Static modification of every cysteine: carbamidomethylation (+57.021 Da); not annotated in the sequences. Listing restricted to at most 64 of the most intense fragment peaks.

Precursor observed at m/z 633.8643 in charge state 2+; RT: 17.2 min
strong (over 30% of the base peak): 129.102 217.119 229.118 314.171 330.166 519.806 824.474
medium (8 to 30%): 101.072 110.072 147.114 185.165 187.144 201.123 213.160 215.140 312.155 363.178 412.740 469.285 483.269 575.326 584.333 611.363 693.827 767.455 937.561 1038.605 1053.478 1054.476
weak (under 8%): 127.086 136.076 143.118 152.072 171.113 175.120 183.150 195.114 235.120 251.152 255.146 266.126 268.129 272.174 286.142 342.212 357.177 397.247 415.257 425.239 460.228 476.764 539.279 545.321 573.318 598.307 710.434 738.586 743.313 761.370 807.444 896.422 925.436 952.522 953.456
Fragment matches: {"824.474": "y8", "229.118": "b2", "330.166": "b3", "519.806": "y10^2", "312.155": "b3-H2O", "1038.605": "y10", "483.269": "y4", "611.363": "y5", "201.123": "a2", "412.740": "y8^2", "584.333": "y11^2", "767.455": "y7", "937.561": "y9", "469.285": "y9^2", "187.144": "internal-TI-CO", "215.140": "internal-TI", "575.326": "y11-H2O^2", "255.146": "y2-NH3", "272.174": "y2", "425.239": "b4-H2O", "175.120": "y1", "710.434": "y6", "807.444": "y8-NH3", "171.113": "internal-IG", "342.212": "internal-GGVK", "143.118": "internal-IG-CO", "539.279": "b6-H2O"}
Putative IDs:
1. VETIGGVKPNPR 99%
Modifications: none; Formula: C55H95N17O17; Precursor error: +3.8 ppm; Intensity explained: 60%; Source protein: Alcohol dehydrogenase, iron-dependent (ANACAC_01728, B0MDT5); Location: 65-76; Neutral mass: 1265.714 Da

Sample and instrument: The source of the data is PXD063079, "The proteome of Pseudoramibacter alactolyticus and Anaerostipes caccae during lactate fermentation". The study's record names Anaerostipes caccae and Pseudoramibacter alactolyticus. Sample conditions: material: cells; time: mid-exponential phase. Proteolytic enzyme: trypsin. The measurements used Q Exactive as the mass spectrometer and HCD for fragmentation.